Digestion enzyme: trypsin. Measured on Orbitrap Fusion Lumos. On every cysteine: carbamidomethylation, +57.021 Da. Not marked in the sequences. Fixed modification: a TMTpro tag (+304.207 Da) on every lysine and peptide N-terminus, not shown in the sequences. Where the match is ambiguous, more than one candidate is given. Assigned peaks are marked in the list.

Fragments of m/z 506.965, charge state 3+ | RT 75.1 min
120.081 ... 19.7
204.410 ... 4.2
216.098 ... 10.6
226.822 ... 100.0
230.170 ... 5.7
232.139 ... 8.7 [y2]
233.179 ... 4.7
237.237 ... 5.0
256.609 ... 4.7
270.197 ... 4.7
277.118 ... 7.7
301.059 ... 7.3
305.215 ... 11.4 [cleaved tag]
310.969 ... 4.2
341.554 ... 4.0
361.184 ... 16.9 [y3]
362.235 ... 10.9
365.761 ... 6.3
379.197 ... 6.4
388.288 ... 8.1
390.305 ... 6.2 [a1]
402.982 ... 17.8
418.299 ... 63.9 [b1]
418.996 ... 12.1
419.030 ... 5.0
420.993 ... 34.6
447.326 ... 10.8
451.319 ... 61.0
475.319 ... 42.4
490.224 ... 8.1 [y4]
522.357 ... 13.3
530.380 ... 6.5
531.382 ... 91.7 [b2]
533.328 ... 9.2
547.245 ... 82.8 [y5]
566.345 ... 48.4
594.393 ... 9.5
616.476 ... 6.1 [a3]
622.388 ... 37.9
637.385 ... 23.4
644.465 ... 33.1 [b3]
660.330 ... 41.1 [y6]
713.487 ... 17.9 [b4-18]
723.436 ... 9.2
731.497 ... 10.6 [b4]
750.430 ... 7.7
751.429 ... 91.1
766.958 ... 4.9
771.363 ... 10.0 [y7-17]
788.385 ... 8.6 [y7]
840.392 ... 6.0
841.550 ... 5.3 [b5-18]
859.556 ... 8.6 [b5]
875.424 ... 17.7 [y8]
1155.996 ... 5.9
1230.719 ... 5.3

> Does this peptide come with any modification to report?
No.

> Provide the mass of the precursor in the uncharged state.
The calculation (m/z − 1.00728) × 3 returns 1517.873 Da.

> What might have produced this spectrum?
LILSQLGEEGR 0.99

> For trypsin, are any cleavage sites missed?
Count: 0.

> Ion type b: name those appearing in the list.
b1, b2, b3, b4 and b5.

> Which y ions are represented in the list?
y2, y3, y4, y5, y6, y7 and y8.